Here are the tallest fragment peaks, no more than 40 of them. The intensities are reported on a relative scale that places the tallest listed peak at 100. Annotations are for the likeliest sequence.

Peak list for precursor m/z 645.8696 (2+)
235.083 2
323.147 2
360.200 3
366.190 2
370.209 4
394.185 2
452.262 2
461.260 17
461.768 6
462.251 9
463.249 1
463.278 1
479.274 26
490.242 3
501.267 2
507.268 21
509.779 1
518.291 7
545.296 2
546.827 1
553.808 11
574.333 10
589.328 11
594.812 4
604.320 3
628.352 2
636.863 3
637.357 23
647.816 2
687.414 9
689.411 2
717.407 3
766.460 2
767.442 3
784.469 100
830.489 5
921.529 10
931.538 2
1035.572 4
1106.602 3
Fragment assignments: 360.20 (y3), 574.33 (y5), 687.41 (y6), 784.47 (y7), 921.53 (y8), 1035.57 (y9), 518.29 (y9++), 1106.60 (y10), 553.81 (y10++), 589.33 (y11++), 370.21 (b4), 507.27 (b5), 604.32 (b6), 717.41 (b7), 830.49 (b8), 931.54 (b9), 766.46 (y7-H2O), 767.44 (y7-NH3), 452.26 (y8-H2O++), 509.78 (y9-NH3++), 545.30 (y10-NH3++), 490.24 (b5-NH3), 479.27 (a5), 689.41 (a7), 636.86 (parent-H2O++), 637.36 (parent-NH3++), 323.15 (ANH internal), 394.19 (AANH internal)
Leading candidate: LAANHPLLTGQR
Reliability: firm
PTMs: none | Molecular formula: C56H95N19O16 | Share of listed intensity explained: 85% | Bond coverage: 9 of 11 | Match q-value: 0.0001 | Measured neutral mass: 1289.725 Da | Residues the ladder does not order: G10-R12

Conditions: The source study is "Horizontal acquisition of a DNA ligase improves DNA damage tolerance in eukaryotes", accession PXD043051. In terms of species, the sample is from Adineta vaga. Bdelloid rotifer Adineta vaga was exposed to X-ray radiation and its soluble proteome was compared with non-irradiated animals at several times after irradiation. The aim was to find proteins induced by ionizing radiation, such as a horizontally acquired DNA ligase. The sample: material: whole animal soluble protein extract. The peptides come from proteins digested with trypsin. Analysis was carried out on timsTOF Pro.